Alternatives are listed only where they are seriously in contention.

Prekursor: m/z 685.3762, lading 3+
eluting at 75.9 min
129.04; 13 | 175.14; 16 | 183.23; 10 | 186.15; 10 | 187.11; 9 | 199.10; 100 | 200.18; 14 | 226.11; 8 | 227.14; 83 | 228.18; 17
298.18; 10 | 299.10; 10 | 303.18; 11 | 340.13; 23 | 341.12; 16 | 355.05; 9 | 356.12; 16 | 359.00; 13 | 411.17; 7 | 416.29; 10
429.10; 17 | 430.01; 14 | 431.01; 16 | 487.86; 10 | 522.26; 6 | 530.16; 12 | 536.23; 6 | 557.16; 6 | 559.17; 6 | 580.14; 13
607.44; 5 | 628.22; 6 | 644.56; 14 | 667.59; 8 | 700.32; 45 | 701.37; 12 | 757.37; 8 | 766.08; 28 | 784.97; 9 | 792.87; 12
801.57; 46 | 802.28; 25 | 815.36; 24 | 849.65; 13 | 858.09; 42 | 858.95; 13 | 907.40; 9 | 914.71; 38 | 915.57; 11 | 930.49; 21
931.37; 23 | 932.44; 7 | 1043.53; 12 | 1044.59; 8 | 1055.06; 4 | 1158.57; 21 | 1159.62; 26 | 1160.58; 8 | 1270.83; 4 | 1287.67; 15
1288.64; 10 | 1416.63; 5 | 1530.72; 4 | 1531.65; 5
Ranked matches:
* LLLLANEEDLDDGLNLKR [99%]
Precursor error: +0.6 ppm
Share of listed intensity explained: 61%
Backbone bonds with an ion: 15 of 17
Precursor neutral mass: 2053.107 Da
Stretches of unproven order: G13-L14
Assignments:
129.04; 13 <unknown> | 175.14; 16 <y1> | 183.23; 10 <unknown> | 186.15; 10 <unknown> | 187.11; 9 <unknown> | 199.10; 100 <a2> | 200.18; 14 <unknown> | 226.11; 8 <unknown> | 227.14; 83 <b2> | 228.18; 17 <unknown>
298.18; 10 <unknown> | 299.10; 10 <unknown> | 303.18; 11 <y2> | 340.13; 23 <b3> | 341.12; 16 <unknown> | 355.05; 9 <unknown> | 356.12; 16 <unknown> | 359.00; 13 <unknown> | 411.17; 7 <unknown> | 416.29; 10 <y3>
429.10; 17 <unknown> | 430.01; 14 <unknown> | 431.01; 16 <unknown> | 487.86; 10 <unknown> | 522.26; 6 <y9^2+> | 530.16; 12 <y4> | 536.23; 6 <unknown> | 557.16; 6 <unknown> | 559.17; 6 <unknown> | 580.14; 13 <y10^2+>
607.44; 5 <unknown> | 628.22; 6 <unknown> | 644.56; 14 <y11^2+> | 667.59; 8 <unknown> | 700.32; 45 <y6> | 701.37; 12 <y6 isotope> | 757.37; 8 <unknown> | 766.08; 28 <y13^2+> | 784.97; 9 <unknown> | 792.87; 12 <unknown>
801.57; 46 <y14^2+> | 802.28; 25 <unknown> | 815.36; 24 <y7> | 849.65; 13 <unknown> | 858.09; 42 <y15^2+> | 858.95; 13 <unknown> | 907.40; 9 <unknown> | 914.71; 38 <y16^2+> | 915.57; 11 <unknown> | 930.49; 21 <y8>
931.37; 23 <b17-H2O^2+> | 932.44; 7 <unknown> | 1043.53; 12 <y9> | 1044.59; 8 <y9 isotope> | 1055.06; 4 <unknown> | 1158.57; 21 <y10> | 1159.62; 26 <unknown> | 1160.58; 8 <unknown> | 1270.83; 4 <unknown> | 1287.67; 15 <y11>
1288.64; 10 <y11 isotope> | 1416.63; 5 <y12> | 1530.72; 4 <y13> | 1531.65; 5 <unknown>

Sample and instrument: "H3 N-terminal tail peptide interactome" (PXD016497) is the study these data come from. Origin (species): Xenopus laevis. Experimental condition: material: egg extract; extract: biotinylated H3.3 N-terminal tail peptide pull-down, streptavidin beads. Proteolysis: trypsin. Fragmentation: HCD; instrument: Orbitrap Fusion. Expect fragment mass errors of up to 0.5 m/z.